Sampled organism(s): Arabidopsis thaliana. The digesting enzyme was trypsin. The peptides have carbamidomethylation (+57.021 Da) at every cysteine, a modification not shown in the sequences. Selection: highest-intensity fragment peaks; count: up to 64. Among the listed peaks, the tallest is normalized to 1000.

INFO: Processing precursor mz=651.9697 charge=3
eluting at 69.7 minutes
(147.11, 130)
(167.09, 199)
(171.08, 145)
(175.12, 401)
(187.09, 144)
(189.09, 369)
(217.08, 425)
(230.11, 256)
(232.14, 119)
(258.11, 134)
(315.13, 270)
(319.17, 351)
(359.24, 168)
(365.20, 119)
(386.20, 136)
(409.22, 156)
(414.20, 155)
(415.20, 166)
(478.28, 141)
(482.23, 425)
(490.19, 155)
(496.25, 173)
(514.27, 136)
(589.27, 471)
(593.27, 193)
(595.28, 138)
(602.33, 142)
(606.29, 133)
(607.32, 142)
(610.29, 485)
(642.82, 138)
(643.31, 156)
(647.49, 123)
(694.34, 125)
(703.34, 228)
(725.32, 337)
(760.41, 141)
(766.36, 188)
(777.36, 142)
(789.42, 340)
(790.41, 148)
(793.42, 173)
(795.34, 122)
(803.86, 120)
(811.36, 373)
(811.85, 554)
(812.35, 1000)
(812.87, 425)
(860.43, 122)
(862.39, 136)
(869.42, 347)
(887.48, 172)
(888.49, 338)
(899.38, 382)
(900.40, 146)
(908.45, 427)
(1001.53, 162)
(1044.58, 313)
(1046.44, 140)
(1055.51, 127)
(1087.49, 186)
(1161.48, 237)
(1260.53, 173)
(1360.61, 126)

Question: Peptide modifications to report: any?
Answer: No, nothing to report.

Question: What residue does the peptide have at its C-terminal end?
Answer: Arginine (R).

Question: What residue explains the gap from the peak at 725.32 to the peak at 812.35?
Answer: The residue mass of serine (S) is 87.03, which matches the gap of 87.03.

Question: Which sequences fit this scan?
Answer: SEIAGHVVDFSSDQYGSR
Reliability: very strong
Competing matches: none

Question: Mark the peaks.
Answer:
175.12	y1
189.09	a2
217.08	b2
319.17	y3
365.20	AGHV internal
482.23	y4
593.27	y5-NH3
595.28	b6
606.29	b12-H2O(2+)
610.29	y5
694.34	b7
725.32	y6
777.36	y14(2+)
793.42	b8
795.34	y7-NH3
803.86	y15-H2O(2+)
812.35	y7
812.87	y15(2+)
869.42	y16(2+)
899.38	y8
908.45	b9
1046.44	y9
1055.51	b10
1161.48	y10
1260.53	y11

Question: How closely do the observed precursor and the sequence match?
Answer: The calculated m/z is 651.9694, so the error is +0.4 ppm.